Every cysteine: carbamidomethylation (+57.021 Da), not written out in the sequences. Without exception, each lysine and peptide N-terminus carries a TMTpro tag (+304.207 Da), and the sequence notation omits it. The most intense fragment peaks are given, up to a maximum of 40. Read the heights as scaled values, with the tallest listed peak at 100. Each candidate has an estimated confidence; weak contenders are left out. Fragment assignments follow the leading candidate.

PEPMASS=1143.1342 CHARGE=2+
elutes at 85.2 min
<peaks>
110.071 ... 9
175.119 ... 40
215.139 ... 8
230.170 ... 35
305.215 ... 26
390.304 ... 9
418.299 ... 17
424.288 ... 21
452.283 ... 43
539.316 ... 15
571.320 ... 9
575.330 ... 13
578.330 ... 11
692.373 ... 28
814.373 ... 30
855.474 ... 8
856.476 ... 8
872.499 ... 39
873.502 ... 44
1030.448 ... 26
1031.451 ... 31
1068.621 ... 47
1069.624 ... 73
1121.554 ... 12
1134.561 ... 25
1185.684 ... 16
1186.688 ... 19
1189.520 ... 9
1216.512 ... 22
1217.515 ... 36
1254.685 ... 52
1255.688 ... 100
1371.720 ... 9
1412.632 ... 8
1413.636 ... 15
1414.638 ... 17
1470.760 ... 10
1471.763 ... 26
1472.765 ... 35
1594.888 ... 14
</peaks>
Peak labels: 175.119 y1, 1185.684 y11, 418.299 b1, 578.330 b2, 692.373 b3, 1371.720 b10, 390.304 a1, 305.215 cleaved tag, 1186.688 y11 13C
Putative IDs:
- LCNPPVN[Deamidated]AISPTVITEVR [0.60]
- LCNPPVNAISPTVITEVR selected as M+1 [0.10]
The 1 Da shift has two readings: isotope or deamidation.

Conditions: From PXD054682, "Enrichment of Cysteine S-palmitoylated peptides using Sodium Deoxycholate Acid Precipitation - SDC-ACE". The study's record names Acyrthosiphon pisum and Mus musculus. Sample conditions: material: tissue membrane protein fraction (pooled TMT mix of six tissues); tmt channels: kidney, heart, brain, liver, brown adipose tissue, white adipose tissue (2 replicates each), tissue mixture; extract: SDC-ACE enriched de-palmitoylated peptides; method: TMTpro labelling, high pH RP fractionation, Orbitrap Exploris 480, HCD; fraction: high pH fraction 05. enzyme=trypsin. Fragmentation method: HCD.